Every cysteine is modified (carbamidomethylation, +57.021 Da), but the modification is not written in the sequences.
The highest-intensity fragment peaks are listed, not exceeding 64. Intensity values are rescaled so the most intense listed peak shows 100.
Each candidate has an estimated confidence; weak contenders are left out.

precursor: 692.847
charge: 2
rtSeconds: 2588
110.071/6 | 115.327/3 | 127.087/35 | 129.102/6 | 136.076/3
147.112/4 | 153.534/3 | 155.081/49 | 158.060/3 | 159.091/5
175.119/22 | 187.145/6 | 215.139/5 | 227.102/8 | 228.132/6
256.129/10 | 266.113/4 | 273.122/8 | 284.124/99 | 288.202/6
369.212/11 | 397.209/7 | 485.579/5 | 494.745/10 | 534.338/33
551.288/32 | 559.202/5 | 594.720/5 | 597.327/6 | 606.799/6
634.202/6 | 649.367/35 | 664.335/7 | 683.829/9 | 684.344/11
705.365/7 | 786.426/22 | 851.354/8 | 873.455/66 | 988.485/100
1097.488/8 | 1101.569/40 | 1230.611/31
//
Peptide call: GPEIDSHDFVLR
Certainty: 99%
Competing matches: none close
Elemental formula: C61H93N17O20 | Cleavages seen: 10 of 11 | Neutral mass: 1383.679 Da | Stretches of unproven order: F9-V10
Identified fragments:
175.119,y1
288.202,y2
534.338,y4
649.367,y5
786.426,y6
873.455,y7
988.485,y8
494.745,y8^2
1101.569,y9
551.288,y9^2
1230.611,y10
664.335,y11^2
155.081,b2
284.124,b3
397.209,b4
851.354,b8
1097.488,b10
606.799,y10-H2O^2
266.113,b3-H2O
127.087,a2
256.129,a3
369.212,a4
227.102,int(PE)
110.071,imm(H)

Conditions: Derived from Homo sapiens. Fragmentation | HCD.